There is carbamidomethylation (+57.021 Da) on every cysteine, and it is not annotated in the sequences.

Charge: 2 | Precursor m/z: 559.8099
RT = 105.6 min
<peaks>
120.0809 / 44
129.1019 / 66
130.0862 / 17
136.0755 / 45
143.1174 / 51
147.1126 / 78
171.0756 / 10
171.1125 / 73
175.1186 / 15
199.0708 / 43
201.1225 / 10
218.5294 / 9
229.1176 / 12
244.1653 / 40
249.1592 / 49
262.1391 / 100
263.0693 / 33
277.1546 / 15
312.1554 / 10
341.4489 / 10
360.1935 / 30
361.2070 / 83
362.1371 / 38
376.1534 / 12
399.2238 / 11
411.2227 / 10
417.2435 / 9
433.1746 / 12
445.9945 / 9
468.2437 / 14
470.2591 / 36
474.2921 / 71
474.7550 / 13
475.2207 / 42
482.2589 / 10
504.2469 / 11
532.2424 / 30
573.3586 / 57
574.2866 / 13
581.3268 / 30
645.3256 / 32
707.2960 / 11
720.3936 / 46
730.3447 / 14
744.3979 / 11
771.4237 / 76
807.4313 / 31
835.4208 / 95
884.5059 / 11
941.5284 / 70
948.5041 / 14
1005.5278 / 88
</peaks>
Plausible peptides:
* LGLDM(+15.99)VIVDK (confidence 0.99)
Calculated mass: 1117.6053 Da
Mass error: -0.0 ppm
Explained intensity: 72%
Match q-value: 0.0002
Observed mass: 1117.605 Da
Interpreted peaks: {"262.1391": "y2", "835.4208": "y7", "1005.5278": "y9", "361.2070": "y3", "147.1126": "y1", "771.4237": "y7-CH4SO", "171.1125": "b2", "474.2921": "y4", "941.5284": "y9-CH4SO", "129.1019": "y1-H2O", "573.3586": "y5", "143.1174": "a2", "720.3936": "y6", "475.2207": "internal LDM(+15.99)V", "362.1371": "internal DM(+15.99)V", "263.0693": "internal DM(+15.99)", "645.3256": "b6", "581.3268": "b6-CH4SO", "360.1935": "internal M(+15.99)VI", "130.0862": "y1-NH3", "948.5041": "y8", "474.7550": "y8++", "229.1176": "internal LD", "376.1534": "internal LDM(+15.99)", "433.1746": "internal GLDM(+15.99)", "399.2238": "b4", "884.5059": "y8-CH4SO", "201.1225": "internal LD-CO", "482.2589": "b5-CH4SO"}

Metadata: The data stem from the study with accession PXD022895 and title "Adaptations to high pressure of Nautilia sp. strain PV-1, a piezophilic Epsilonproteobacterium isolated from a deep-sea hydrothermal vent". Organism(s): Nautilia sp. PV-1. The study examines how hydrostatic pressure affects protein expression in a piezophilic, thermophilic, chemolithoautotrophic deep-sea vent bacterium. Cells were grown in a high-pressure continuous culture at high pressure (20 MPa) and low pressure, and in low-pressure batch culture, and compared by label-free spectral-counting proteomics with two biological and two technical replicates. Cells lysed in Laemmli buffer with sonication and urea, SDS-PAGE gel bands trypsin-digested, peptides desalted on a precolumn and separated on a 75 µm nano column; label-free spectral counting on Q Exactive HF with nanoelectrospray. Proteins were digested with trypsin. Acquisition was done on Q Exactive HF.